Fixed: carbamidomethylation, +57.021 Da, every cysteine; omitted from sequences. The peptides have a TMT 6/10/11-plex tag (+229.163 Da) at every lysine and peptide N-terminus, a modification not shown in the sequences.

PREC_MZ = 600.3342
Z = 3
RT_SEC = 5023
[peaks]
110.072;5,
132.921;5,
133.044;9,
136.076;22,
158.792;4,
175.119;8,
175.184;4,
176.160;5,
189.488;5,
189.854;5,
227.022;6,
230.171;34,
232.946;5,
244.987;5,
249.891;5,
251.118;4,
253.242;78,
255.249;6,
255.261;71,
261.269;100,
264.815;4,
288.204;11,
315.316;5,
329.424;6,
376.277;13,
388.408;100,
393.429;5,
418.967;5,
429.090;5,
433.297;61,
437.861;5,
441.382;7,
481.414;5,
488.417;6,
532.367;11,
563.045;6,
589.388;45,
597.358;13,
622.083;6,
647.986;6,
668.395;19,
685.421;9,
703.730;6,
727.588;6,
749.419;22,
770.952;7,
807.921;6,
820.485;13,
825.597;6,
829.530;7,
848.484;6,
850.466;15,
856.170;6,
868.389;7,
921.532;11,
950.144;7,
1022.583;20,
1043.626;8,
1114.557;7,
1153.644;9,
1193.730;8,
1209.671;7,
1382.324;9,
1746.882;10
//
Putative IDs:
1. RIDAYTTCGVGK: near certain, 99%
Mods: only the fixed ones
Formula: C72[13C]8H133N19[15N]2O23S
Calculated monoisotopic mass: 1797.9813 Da
Error: -0.3 ppm
Explained intensity: 31%
Cleavages seen: 8 of 11
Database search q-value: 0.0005
Observed mass: 1797.981 Da
Residues the ladder does not order: R1-A4
Peaks accounted for: 133.04: immonium C(cam), 136.08: immonium Y, 230.17: cleaved tag, 376.28: y1, 433.30: y2, 532.37: y3, 589.39: y4, 597.36: b3-NH3, 668.40: b4-NH3, 685.42: b4, 749.42: y5, 820.49: a5, 848.48: b5, 850.47: y6

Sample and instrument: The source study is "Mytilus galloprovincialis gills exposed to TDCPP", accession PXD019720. Species of origin: Mytilus galloprovincialis. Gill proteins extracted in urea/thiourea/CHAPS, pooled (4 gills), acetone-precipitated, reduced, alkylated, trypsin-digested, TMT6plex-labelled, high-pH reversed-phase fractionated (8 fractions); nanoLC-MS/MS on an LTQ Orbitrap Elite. Sample conditions: run type: fraction series; material: gills; mixed conditions: control, solvent control (acetone) and TDCPP 10 µg/L at 7 and 28 days; extract: high pH reversed-phase peptide fraction; fraction: fraction 6. The proteins had been digested by trypsin. Run on LTQ Orbitrap Elite.